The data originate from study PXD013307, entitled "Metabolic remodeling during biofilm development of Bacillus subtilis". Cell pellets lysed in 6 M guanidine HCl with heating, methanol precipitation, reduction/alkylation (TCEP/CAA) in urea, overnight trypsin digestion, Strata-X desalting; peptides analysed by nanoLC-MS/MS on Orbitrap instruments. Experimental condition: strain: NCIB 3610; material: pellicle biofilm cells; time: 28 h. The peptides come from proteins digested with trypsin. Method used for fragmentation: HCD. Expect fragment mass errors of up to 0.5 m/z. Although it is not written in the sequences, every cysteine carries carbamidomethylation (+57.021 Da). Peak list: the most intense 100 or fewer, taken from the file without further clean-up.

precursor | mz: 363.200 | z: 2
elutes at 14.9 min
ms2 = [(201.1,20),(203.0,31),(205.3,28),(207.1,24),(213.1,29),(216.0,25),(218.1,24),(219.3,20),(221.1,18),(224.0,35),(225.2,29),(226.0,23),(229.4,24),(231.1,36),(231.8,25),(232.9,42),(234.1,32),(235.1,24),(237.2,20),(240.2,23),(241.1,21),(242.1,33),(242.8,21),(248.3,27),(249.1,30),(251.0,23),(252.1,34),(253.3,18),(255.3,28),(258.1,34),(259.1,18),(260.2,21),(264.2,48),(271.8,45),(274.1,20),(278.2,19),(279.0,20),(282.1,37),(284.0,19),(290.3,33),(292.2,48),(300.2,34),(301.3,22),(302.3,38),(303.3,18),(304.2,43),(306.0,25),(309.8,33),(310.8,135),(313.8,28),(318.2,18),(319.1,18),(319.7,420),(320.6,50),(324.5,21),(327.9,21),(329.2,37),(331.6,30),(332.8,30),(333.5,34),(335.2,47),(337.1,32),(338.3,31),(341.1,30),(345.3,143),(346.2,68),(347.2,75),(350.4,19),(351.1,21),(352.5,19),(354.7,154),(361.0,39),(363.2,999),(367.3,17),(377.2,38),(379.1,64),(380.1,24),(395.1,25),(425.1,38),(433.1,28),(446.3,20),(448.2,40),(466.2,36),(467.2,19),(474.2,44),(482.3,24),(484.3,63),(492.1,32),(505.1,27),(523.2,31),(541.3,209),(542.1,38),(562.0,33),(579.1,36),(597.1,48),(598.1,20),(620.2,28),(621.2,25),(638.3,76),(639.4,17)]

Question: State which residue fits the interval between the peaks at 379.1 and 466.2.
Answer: The spacing of 87.1 matches serine (S), whose residue mass is 87.0.

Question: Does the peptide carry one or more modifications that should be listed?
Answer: No, nothing to report.

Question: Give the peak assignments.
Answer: y2 at 260.2, y3 at 347.2, y4 at 484.3, y5 at 541.3, y6 at 638.3, y6(2+) at 319.7, b3 at 242.1, b4 at 379.1, b5 at 466.2, y3-18 at 329.2, b4-18 at 361.0, b5-18 at 448.2, b4 iso1 at 380.1, y5 iso1 at 542.1, y6 iso1 at 639.4

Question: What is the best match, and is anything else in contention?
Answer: SPGHSIK
How sure: very high

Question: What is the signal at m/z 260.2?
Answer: m/z 260.2, ion y2, the last 2 residues (IK), charge 1+.

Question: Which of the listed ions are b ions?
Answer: b3, b4 and b5.

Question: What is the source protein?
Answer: Probable polyketide biosynthesis zinc-dependent hydrolase PksB (pksB, O34769), residues 186 to 192.